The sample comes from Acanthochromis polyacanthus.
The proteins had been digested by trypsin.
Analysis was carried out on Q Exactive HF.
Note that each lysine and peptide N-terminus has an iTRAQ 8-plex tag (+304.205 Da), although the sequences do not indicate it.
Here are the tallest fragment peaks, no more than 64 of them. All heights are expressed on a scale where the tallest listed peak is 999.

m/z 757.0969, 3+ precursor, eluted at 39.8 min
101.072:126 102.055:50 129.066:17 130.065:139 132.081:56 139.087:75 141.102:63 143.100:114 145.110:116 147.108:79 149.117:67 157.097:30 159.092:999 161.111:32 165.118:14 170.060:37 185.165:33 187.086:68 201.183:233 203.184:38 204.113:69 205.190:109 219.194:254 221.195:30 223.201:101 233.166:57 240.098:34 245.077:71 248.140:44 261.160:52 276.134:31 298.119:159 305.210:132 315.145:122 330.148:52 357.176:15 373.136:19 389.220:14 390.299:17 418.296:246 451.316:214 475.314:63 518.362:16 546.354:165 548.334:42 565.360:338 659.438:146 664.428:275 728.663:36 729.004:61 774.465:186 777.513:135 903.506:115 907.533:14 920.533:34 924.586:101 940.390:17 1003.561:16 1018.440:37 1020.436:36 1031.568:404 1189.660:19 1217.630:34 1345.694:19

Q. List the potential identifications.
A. LGALDEQWQFLVNK (confidence 0.99)

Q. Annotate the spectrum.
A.
451.32: y1 +K
565.36: y2 +N
664.43: y3 +V
777.51: y4 +L
924.59: y5 +F
418.30: b1 +L
475.31: b2 +G
546.35: b3 +A
659.44: b4 +L
774.47: b5 +D
903.51: b6 +E
1031.57: b7 +Q
1345.69: b9 +WQ
548.33: y2-17
390.30: a1
518.36: a3
129.07: int. GA
233.17: int. FL-28
245.08: int. DE
248.14: int. QF-28
261.16: int. FL
276.13: int. QF
315.15: int. QW
357.18: int. GALD
373.14: int. DEQ
389.22: int. QFL
101.07: imm(Q)
102.06: imm(E)
159.09: imm(W)
305.21: tag ion

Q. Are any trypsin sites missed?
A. There are none.

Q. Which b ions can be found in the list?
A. b1, b2, b3, b4, b5, b6, b7 and b9.

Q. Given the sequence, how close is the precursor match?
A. Theoretical m/z 757.0982; mass error -1.7 ppm.

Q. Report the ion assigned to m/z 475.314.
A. m/z 475.314 is b2: the first 2 residues (LG), charge 1+.